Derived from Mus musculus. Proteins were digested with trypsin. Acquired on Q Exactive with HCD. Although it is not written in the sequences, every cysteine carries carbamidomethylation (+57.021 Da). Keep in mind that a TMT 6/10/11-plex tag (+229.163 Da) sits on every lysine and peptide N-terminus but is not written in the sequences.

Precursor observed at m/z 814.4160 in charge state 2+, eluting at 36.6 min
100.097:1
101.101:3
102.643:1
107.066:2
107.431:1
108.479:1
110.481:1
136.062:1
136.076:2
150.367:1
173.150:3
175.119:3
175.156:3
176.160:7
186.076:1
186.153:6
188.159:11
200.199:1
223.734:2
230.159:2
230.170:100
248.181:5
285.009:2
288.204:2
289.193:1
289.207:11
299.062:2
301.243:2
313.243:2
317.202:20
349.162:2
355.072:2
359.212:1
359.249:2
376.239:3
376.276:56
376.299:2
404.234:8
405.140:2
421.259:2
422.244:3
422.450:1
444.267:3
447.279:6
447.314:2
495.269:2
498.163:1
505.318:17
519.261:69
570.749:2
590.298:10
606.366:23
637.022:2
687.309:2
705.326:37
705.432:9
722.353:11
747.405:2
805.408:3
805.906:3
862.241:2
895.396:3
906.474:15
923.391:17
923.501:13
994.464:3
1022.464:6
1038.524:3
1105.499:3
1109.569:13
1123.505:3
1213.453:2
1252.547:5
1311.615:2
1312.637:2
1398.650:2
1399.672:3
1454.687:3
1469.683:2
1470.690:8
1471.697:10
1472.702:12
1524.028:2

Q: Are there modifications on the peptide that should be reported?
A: Yes. To be listed: dioxidation on W6.

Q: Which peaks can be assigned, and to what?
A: 376.276 is y1, 505.318 is y2, 606.366 is y3, 705.432 is y4, 923.501 is y5, 1038.524 is y6, 1109.569 is y7, 1311.615 is y9, 317.202 is b1, 404.234 is b2, 519.261 is b3, 590.298 is b4, 705.326 is b5, 923.391 is b6, 1022.464 is b7, 1123.505 is b8, 1252.547 is b9, 359.249 is y1-NH3, 906.474 is y5-NH3, 687.309 is b5-H2O, 1105.499 is b8-H2O, 289.207 is a1, 376.239 is a2, 895.396 is a6, 994.464 is a7, 805.408 is p-H2O++, 805.906 is p-NH3++, 405.140 is internal ADW(+31.99), 230.170 is whole tag

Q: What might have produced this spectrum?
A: SSDADW(+31.99)VTEK (high, 90%)

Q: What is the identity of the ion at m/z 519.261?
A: m/z: 519.261 | Ion: b3 | Description: the first 3 residues (SSD), charge 1+

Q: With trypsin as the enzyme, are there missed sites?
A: No missed cleavages.

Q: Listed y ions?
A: y1, y2, y3, y4, y5, y6, y7 and y9.